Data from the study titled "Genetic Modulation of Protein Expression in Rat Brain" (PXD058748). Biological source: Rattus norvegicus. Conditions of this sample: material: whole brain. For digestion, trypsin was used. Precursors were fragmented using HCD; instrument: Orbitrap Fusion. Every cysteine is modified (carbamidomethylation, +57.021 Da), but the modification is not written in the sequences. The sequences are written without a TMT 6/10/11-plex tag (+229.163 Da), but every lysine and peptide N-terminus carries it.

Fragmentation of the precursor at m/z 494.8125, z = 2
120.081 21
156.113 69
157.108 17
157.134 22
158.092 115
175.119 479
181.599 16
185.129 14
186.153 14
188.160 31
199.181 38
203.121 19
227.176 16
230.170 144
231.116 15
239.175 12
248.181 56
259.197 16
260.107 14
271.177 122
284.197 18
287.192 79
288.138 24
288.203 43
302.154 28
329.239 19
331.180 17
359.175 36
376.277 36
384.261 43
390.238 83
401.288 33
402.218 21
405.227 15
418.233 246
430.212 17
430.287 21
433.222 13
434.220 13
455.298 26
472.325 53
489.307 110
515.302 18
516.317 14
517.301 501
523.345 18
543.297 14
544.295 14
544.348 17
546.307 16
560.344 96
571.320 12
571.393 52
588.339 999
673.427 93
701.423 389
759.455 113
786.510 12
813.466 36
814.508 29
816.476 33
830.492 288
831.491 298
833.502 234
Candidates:
1) GMVALLR: confident
Elemental formula: C41[13C]4H82N11[15N]O10S | Cleavages seen: 6 of 6 | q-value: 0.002 | Protein: Serine/threonine-protein kinase 32C (Stk32c, D4A3D9) | Neutral mass: 987.610 Da
Fragment matches:
588.339 → b4
517.301 → b3
175.119 → y1
701.423 → b5
418.233 → b2
230.170 → cleaved tag
271.177 → y2-NH3
158.092 → y1-NH3
489.307 → a3
560.344 → a4
673.427 → a5
390.238 → a2
287.192 → b1
472.325 → y4
571.393 → y5
384.261 → y3-NH3
288.203 → y2
199.181 → int. LL-CO
401.288 → y3
814.508 → b6
302.154 → int. MVA
455.298 → y4-NH3
157.134 → int. AL-CO
203.121 → int. MV-CO
284.197 → int. VAL
157.108 → y1-H2O
259.197 → a1
227.176 → int. LL
231.116 → int. MV
185.129 → int. AL
786.510 → a6